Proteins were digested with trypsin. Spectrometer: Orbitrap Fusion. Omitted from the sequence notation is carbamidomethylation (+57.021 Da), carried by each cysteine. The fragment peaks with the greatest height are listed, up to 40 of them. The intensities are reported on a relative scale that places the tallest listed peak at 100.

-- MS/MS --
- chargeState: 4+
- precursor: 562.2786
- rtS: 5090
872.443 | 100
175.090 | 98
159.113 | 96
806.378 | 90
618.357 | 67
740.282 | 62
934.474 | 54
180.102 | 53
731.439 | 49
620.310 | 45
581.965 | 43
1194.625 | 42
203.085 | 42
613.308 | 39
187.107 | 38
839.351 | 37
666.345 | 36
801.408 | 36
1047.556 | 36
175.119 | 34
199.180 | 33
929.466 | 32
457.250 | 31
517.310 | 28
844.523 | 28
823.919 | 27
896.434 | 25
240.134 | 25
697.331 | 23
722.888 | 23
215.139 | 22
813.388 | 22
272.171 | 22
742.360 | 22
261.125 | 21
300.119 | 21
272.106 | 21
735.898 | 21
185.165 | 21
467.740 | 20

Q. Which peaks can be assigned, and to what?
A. 175.119 -> y1 +R | 272.171 -> y2 +P | 457.250 -> y4 +GQ | 620.310 -> y5 +Y | 806.378 -> y7 +GE | 934.474 -> y8 +K | 467.740 -> y8++ | 1047.556 -> y9 +I | 1194.625 -> y10 +F | 666.345 -> y11++ +H | 722.888 -> y12++ +L | 823.919 -> y14++ +SD | 872.443 -> y15++ +P | 581.965 -> y15+++ | 929.466 -> y16++ +N | 203.085 -> b2 +MA | 272.106 -> b3-H2O | 175.090 -> a2 | 159.113 -> internal SV-CO | 187.107 -> internal SV | 300.119 -> internal PSD | 697.331 -> internal PSDLHF

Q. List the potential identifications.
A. MASVNPSDLHFIKGEYGQPR (prob. 0.99)

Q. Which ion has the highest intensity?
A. The peak at m/z 872.443 is assigned to y15++, which represents the last 15 residues (PSDLHFIKGEYGQPR), charge 2+.

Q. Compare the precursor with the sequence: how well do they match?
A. Error -4.3 ppm vs. calculated m/z 562.2810.